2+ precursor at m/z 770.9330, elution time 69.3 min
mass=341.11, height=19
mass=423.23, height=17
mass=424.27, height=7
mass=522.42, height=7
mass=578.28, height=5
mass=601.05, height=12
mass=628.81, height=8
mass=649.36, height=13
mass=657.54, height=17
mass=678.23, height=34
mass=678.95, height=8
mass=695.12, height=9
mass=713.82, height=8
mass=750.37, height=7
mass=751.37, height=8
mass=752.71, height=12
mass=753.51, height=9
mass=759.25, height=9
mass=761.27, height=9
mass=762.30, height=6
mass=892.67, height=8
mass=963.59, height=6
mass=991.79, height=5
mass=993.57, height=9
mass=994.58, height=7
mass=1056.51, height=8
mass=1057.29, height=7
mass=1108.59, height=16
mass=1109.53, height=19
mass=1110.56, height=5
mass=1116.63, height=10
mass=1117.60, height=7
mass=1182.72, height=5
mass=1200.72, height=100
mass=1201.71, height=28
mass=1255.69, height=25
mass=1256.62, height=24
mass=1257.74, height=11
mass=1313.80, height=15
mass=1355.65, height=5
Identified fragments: 578.28 y5, 1200.72 y11, 601.05 y11++, 1313.80 y12, 657.54 y12++, 713.82 y13++, 341.11 b3, 892.67 b8, 963.59 b9, 1182.72 y11-H2O, 751.37 a7, 649.36 y6 or b6-NH3, 1201.71 y11 13C
Best candidate: NIIPVELIAENTSK
Match probability: 0.90
Precursor error: +0.4 ppm; Explained intensity: 45%; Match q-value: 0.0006; Precursor neutral mass: 1539.851 Da

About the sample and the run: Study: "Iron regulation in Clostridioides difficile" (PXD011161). The sample was prepared from Clostridioides difficile 050-P50-2011. Experimental condition: material: cells (cytoplasmic proteome); genotype: wild type; treatment: low iron; dose: 0.2 µM iron; time: exponential growth phase; medium: Clostridium difficile minimal medium (CDMM). Proteolysis was carried out with trypsin. Mass spectrometer: LTQ Orbitrap Elite. Fragmentation method: CID. The fragment scans are low resolution (about ±0.5 m/z).